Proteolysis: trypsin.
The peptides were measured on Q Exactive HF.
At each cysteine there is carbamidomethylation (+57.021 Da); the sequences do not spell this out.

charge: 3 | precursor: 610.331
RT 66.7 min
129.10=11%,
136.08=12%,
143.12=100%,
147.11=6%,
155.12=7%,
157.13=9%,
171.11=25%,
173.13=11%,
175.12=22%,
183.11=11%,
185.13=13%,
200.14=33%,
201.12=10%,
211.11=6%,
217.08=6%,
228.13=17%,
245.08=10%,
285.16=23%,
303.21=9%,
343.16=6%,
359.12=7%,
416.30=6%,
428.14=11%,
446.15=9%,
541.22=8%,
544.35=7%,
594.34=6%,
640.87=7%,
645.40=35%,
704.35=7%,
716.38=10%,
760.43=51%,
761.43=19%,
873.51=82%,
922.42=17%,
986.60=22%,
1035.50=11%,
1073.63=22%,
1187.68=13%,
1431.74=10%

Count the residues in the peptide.
Number of residues: 16.

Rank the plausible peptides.
GINLDENSIIDTQIKR (99%)

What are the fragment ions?
175.12: y1, 303.21: y2, 416.30: y3, 544.35: y4, 645.40: y5, 760.43: y6, 873.51: y7, 986.60: y8, 1073.63: y9, 1187.68: y10, 594.34: y10^2, 1431.74: y12, 716.38: y12^2, 171.11: b2, 285.16: b3, 200.14: y3-NH3^2, 143.12: a2, 173.13: internal-SI-CO, 183.11: internal-SI-H2O, 201.12: internal-SI, 217.08: internal-DT, 228.13: internal-IN, 245.08: internal-DE, 359.12: internal-DEN, 446.15: internal-DENS

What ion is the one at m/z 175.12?
The peak at m/z 175.12 is the ion y1, which here means the last residue (R), charge 1+.

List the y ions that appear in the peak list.
y1, y2, y3, y4, y5, y6, y7, y8, y9, y10 and y12.

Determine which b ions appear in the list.
b2 and b3.

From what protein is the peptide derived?
Alpha-1,4 glucan phosphorylase (glgP, A0AAX1K2T9), residues 483 to 498.